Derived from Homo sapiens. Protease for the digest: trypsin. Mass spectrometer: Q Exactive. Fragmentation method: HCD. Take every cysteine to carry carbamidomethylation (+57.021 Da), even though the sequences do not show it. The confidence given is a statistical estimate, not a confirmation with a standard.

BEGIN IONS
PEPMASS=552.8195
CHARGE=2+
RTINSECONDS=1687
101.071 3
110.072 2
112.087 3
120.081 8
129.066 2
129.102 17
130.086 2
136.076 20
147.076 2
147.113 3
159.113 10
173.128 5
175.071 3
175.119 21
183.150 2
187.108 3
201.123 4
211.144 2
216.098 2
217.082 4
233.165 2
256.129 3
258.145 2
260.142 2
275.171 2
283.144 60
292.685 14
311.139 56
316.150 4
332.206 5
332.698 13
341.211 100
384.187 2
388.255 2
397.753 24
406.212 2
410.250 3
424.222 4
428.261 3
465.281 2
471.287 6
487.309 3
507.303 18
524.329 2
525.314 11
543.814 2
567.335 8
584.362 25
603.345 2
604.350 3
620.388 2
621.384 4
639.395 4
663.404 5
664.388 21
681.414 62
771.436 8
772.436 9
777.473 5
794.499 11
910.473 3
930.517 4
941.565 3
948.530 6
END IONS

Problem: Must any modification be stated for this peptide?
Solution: None.

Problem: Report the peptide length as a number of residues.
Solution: A total of 9 residues.

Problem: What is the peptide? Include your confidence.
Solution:
1. YFLPPGVRR (confidence 0.99)

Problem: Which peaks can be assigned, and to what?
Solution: 112.09 is R-NH3 immonium | 120.08 is F immonium | 136.08 is Y immonium | 175.12 is y1 | 183.15 is int(LP-CO) | 211.14 is int(LP) | 283.14 is a2 | 292.69 is y5²⁺ | 311.14 is b2 | 332.70 is y6-NH3²⁺ | 341.21 is y6²⁺ | 397.75 is y7²⁺ | 406.21 is b3-H2O | 410.25 is int(PGVR) | 424.22 is b3 | 471.29 is y8²⁺ | 487.31 is y4 | 507.30 is int(PPGVR) | 543.81 is precursor-H2O²⁺ | 567.34 is y5-NH3 | 584.36 is y5 | 664.39 is y6-NH3 | 681.41 is y6 | 777.47 is y7-NH3 | 794.50 is y7 | 930.52 is b8 | 941.57 is y8